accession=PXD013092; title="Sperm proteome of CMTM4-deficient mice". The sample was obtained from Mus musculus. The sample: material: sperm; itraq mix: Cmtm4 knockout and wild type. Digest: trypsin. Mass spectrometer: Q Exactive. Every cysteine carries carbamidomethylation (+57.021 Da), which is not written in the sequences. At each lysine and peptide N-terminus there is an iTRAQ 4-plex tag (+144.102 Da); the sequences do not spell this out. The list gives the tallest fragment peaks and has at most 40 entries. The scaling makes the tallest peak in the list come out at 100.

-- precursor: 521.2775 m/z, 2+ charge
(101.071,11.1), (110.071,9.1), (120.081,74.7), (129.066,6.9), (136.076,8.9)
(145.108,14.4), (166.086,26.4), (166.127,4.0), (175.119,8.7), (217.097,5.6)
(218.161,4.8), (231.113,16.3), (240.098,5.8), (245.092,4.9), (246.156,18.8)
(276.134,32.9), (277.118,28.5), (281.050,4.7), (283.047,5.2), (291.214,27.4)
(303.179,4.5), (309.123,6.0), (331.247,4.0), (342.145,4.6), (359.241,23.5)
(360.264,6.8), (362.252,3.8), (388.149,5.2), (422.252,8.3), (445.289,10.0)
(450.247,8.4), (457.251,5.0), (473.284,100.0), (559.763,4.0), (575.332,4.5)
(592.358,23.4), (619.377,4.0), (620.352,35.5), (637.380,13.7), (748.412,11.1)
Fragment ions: immonium Q = 101.071, immonium F = 120.081, whole tag = 145.108, y1 = 166.086, a1 = 218.161, b1 = 246.156, y2-H2O = 276.134, y2-NH3 = 277.118, a2 = 331.247, b2 = 359.241, a3 = 445.289, b3 = 473.284, a4 = 592.358, b4 = 620.352, b5 = 748.412
Sequence: TINFQQF
Estimated confidence: very strong
Molecular formula: C46[13C]3H72N11[15N]O13; Monoisotopic mass: 1040.5413 Da; Explained intensity: 69%; Bonds covered: 6 of 6; Protein match: Tubulin polymerization-promoting protein family member 2 (Tppp2, Q0P5Y3); Protein positions: 64-70; Taxon: Mus musculus; Specificity: one end was not made by the enzyme; Stretches of unproven order: none